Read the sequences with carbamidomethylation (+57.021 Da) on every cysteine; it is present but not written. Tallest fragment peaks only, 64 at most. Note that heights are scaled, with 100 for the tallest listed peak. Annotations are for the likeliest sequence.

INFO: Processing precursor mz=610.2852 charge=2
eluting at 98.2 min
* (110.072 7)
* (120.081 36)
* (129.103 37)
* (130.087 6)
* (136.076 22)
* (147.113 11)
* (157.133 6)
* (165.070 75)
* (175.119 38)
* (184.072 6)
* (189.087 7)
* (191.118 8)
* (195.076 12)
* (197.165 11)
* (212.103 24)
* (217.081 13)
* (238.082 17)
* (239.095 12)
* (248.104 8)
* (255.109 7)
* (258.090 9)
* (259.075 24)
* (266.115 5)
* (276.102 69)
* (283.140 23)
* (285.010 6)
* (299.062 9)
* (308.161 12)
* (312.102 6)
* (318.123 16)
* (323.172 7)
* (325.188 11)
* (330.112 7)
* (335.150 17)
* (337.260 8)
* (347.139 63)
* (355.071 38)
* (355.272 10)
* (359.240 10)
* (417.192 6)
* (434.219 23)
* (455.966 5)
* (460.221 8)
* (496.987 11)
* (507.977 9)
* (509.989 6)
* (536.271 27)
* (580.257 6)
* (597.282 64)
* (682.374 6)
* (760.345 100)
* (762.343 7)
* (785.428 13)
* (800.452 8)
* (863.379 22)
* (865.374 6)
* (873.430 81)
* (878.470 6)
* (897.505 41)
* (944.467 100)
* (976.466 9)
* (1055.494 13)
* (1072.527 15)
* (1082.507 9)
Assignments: 175.119 is y1, 335.150 is y2, 434.219 is y3, 597.282 is y4, 760.345 is y5, 873.430 is y6, 944.467 is y7, 1072.527 is y8, 276.102 is b2, 347.139 is b3, 460.221 is b4, 318.123 is y2-NH3, 417.192 is y3-NH3, 580.257 is y4-NH3, 1055.494 is y8-NH3, 212.103 is b2-CH4SO, 258.090 is b2-H2O, 259.075 is b2-NH3, 283.140 is b3-CH4SO, 330.112 is b3-NH3, 248.104 is a2, 136.076 is imm Y
Possible identities:
1. M[Oxidation]QALYYVCR - near certain, 99%
Elemental formula: C53H82N14O15S2
Calculated mass: 1218.5526 Da
Mass error: +2.7 ppm
Organism: Homo sapiens
Observed mass: 1218.556 Da
Likely also present: KLLPDDPYEK, charge 2, m/z 609.32; its peaks: 147.113 is y1, 355.272 is b3, 536.271 is y4, 682.374 is b6, 863.379 is y7, 976.466 is y8

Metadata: The sample derives from Homo sapiens. Conditions of this sample: strain: HEK293T; material: cells; method: Q Exactive, data-dependent MS/MS. Protease used: trypsin. The data were collected using HCD fragmentation.